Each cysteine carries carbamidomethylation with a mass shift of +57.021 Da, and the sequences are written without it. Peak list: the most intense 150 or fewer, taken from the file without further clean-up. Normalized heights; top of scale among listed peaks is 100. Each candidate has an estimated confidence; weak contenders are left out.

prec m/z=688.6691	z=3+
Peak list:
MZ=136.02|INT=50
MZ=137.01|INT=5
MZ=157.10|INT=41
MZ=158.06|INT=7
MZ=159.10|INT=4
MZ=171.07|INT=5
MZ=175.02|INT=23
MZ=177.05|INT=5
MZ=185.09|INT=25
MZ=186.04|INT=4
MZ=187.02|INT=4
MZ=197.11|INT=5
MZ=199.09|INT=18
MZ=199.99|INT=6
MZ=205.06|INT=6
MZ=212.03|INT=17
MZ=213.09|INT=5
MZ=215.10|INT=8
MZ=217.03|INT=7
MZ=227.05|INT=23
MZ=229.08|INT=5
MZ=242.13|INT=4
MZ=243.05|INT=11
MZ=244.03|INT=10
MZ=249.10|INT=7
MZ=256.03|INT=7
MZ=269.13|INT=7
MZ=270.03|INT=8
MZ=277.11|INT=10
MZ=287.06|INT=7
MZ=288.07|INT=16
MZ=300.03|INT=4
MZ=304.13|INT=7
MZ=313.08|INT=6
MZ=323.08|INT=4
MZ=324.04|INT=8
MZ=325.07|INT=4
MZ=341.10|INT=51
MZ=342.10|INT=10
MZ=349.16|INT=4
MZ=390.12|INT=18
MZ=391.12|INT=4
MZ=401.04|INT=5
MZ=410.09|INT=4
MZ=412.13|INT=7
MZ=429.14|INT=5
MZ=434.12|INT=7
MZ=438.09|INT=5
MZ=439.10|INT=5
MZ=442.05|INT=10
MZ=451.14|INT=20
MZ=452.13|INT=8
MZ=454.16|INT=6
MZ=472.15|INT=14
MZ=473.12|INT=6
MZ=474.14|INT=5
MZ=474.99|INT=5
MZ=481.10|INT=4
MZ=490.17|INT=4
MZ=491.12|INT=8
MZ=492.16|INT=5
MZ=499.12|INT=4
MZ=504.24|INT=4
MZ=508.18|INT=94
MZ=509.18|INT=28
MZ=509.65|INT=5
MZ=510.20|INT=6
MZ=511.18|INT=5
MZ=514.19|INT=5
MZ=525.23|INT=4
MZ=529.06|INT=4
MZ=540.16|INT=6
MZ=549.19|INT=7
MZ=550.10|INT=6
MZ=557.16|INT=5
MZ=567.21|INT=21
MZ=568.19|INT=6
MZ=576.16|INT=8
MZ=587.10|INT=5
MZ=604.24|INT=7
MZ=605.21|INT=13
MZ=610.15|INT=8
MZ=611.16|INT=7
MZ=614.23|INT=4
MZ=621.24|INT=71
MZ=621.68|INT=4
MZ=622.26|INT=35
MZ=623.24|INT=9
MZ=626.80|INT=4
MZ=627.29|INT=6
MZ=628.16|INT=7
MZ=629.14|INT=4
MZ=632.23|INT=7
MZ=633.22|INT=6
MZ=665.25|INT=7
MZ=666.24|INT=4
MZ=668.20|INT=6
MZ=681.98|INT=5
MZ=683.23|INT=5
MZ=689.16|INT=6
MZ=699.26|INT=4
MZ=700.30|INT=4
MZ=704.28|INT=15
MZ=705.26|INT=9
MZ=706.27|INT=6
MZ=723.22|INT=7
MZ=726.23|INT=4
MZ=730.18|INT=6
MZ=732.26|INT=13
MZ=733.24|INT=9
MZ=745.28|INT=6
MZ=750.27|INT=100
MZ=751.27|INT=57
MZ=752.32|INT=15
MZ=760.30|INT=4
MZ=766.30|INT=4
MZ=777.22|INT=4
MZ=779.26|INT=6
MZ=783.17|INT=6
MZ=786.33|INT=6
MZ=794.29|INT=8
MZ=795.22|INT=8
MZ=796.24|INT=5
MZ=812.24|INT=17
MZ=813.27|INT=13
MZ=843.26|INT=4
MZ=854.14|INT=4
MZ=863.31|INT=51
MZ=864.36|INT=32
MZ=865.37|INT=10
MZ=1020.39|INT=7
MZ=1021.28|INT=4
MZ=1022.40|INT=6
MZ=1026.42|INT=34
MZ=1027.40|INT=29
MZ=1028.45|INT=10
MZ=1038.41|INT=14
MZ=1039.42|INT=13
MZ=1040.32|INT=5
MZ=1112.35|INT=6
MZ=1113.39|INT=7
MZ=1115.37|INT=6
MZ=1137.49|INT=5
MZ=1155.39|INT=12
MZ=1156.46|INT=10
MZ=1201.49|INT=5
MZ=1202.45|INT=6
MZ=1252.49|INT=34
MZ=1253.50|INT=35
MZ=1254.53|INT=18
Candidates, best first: {"AIADTPNEPEYIEIGFER": "high, 99%"}
Calculated mass: 2062.9848 Da | Matched intensity: 45% | Backbone bonds with an ion: 14 of 17 | Protein match: Argininosuccinate synthase (argG, Q117P0) | Protein positions: 209-226 | Species: Trichodesmium erythraeum | Order taken from the database: A1-I2, D4-T5, P6-N7
Annotated peaks: 175.02 -> y1, 304.13 -> y2, 451.14 -> y3, 508.18 -> y4, 621.24 -> y5, 750.27 -> y6, 863.31 -> y7, 1026.42 -> y8, 1155.39 -> y9, 1252.49 -> y10, 185.09 -> b2, 256.03 -> b3, 472.15 -> b5, 683.23 -> b7, 812.24 -> b8, 1038.41 -> b10, 1201.49 -> b11, 490.17 -> y4-H2O, 732.26 -> y6-H2O, 454.16 -> b5-H2O, 665.25 -> b7-H2O, 794.29 -> b8-H2O, 157.10 -> a2 or y1-H2O, 136.02 -> imm. Y, 452.13 -> y3 iso1, 473.12 -> b5 iso1, 509.18 -> y4 iso1, 751.27 -> y6 iso1, 864.36 -> y7 iso1, 1156.46 -> y9 iso1

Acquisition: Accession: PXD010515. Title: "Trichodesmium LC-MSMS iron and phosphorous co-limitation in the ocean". The sample derives from Trichodesmium erythraeum IMS101. Sample conditions: strain: IMS101. Cleaved with trypsin. Instrument: Orbitrap Fusion. MS2 resolution: low (0.5 m/z tolerance).